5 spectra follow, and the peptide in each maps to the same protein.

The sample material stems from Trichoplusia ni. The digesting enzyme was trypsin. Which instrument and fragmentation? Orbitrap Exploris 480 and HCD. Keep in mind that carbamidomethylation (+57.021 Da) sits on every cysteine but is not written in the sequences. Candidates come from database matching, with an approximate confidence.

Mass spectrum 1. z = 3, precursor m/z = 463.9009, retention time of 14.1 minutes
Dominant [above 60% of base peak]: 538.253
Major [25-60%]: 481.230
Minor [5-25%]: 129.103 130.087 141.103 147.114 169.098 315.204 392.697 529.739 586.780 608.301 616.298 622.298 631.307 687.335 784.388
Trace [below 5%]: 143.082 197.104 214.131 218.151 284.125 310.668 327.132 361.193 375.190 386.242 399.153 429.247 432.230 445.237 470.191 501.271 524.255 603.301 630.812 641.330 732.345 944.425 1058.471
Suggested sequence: GRYSREPDNPAK (99%)
Peak identities: 129.103 = y1-H2O; 130.087 = y1-NH3; 141.103 = int. PA-CO; 147.114 = y1; 169.098 = int. PA; 197.104 = b2-NH3; 214.131 = b2; 218.151 = y2; 310.668 = b5 2+; 315.204 = y3; 327.132 = int. PDN; 375.190 = b6 2+; 429.247 = y4; 481.230 = b8 2+; 529.739 = b9-NH3 2+; 538.253 = b9 2+; 586.780 = b10 2+; 603.301 = b5-NH3; 622.298 = b11 2+; 641.330 = y6; 732.345 = b6-NH3; 944.425 = b8-NH3; 1058.471 = b9-NH3

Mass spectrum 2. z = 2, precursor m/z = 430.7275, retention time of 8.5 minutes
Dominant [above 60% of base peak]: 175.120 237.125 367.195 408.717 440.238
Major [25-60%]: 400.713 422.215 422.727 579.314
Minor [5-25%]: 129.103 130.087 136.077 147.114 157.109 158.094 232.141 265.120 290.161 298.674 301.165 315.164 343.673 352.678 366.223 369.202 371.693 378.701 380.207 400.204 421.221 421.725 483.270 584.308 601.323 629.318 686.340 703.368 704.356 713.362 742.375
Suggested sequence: TYRAHGR (98%)
Peak identities: 136.077 = imm(Y); 157.109 = y1-H2O; 158.094 = y1-NH3; 175.120 = y1; 232.141 = y2; 237.125 = a2; 265.120 = b2; 290.161 = y5-NH3 2+; 298.674 = y5 2+; 315.164 = b5 2+; 343.673 = b6 2+; 369.202 = y3; 371.693 = y6-NH3 2+; 380.207 = y6 2+; 421.221 = b3; 421.725 = precursor-H2O 2+; 422.215 = precursor-NH3 2+; 440.238 = y4; 579.314 = y5-NH3; 601.323 = a5; 629.318 = b5; 686.340 = b6; 742.375 = y6-NH3

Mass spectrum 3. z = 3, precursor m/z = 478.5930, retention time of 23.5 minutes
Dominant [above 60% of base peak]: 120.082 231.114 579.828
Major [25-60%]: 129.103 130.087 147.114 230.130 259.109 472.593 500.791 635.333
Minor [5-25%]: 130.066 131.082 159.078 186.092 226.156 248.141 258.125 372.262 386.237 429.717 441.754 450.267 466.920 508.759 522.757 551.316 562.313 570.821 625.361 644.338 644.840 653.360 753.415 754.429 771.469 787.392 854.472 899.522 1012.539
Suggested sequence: QFGTTQGRWPKK (99%)
Peak identities: 120.082 = imm(F); 129.103 = y1-H2O; 130.087 = y1-NH3; 131.082 = int. GT-CO; 147.114 = y1; 159.078 = int. GT; 226.156 = int. PK; 248.141 = a2; 258.125 = b2-H2O; 259.109 = b2-NH3; 372.262 = y3; 386.237 = y6 2+; 429.717 = b8-H2O 2+; 441.754 = y7-NH3 2+; 450.267 = y7 2+; 472.593 = precursor-H2O 3+; 500.791 = y8 2+; 522.757 = b9-H2O 2+; 551.316 = y9 2+; 570.821 = y10-H2O 2+; 579.828 = y10 2+; 635.333 = b11-H2O 2+; 644.338 = b11 2+; 644.840 = b11 2+ iso1; 653.360 = y11 2+; 771.469 = y6; 899.522 = y7

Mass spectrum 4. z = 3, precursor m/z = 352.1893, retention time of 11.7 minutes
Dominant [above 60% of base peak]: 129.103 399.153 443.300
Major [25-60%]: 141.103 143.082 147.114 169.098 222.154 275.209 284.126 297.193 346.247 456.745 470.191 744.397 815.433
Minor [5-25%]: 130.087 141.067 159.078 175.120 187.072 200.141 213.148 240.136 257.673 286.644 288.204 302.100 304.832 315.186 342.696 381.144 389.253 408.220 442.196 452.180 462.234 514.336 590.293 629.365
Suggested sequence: AAPADDAPAKK (99%)
Peak identities: 129.103 = y1-H2O; 130.087 = y1-NH3; 141.103 = int. AP-CO; 143.082 = b2; 147.114 = y1; 159.078 = int. AD-CO; 169.098 = int. AP; 187.072 = int. AD; 200.141 = int. AK; 222.154 = y4 2+; 240.136 = b3; 257.673 = y5 2+; 275.209 = y2; 284.126 = int. PAD; 297.193 = int. PAK; 302.100 = int. ADD; 304.832 = y9 3+; 315.186 = y6 2+; 346.247 = y3; 399.153 = int. PADD; 408.220 = y8 2+; 443.300 = y4; 456.745 = y9 2+; 470.191 = int. PADDA; 514.336 = y5; 629.365 = y6; 744.397 = y7; 815.433 = y8

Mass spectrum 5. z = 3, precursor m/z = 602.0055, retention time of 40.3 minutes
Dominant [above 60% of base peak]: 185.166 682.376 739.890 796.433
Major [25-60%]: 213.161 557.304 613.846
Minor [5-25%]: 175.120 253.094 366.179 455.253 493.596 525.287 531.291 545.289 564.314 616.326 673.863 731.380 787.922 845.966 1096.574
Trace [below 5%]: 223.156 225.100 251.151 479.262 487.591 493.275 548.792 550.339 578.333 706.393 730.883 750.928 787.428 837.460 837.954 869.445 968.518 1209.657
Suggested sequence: LVIDHIQVNRAPCLR (99%)
Peak identities: 175.120 = y1; 185.166 = a2; 213.161 = b2; 223.156 = int. HI-CO; 225.100 = int. DH-CO; 251.151 = int. HI; 253.094 = int. DH; 366.179 = int. IDH; 479.262 = int. IDHI; 493.275 = y8 2+; 493.596 = y12 3+; 531.291 = y13 3+; 545.289 = y4; 548.792 = y9-NH3 2+; 550.339 = a5; 557.304 = y9 2+; 564.314 = y14 3+; 578.333 = b5; 613.846 = y10 2+; 616.326 = y5; 673.863 = y11-NH3 2+; 682.376 = y11 2+; 730.883 = y12-H2O 2+; 731.380 = y12-NH3 2+; 739.890 = y12 2+; 787.428 = y13-H2O 2+; 787.922 = y13-NH3 2+; 796.433 = y13 2+; 837.460 = y14-NH3 2+; 845.966 = y14 2+; 869.445 = y7-NH3; 968.518 = y8-NH3; 1096.574 = y9-NH3; 1209.657 = y10-NH3

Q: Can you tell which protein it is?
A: Large ribosomal subunit protein uL22 (LOC113503318, A0A7E5WJV7).

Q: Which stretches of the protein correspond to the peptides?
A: GRYSREPDNPAK (2-13), QFGTTQGRWPKK (75-86), LVIDHIQVNRAPCLR (112-126), TYRAHGR (129-135), AAPADDAPAKK (160-170).

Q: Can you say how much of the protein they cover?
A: The sequence coverage is 57 of 187 residues, equal to 30%.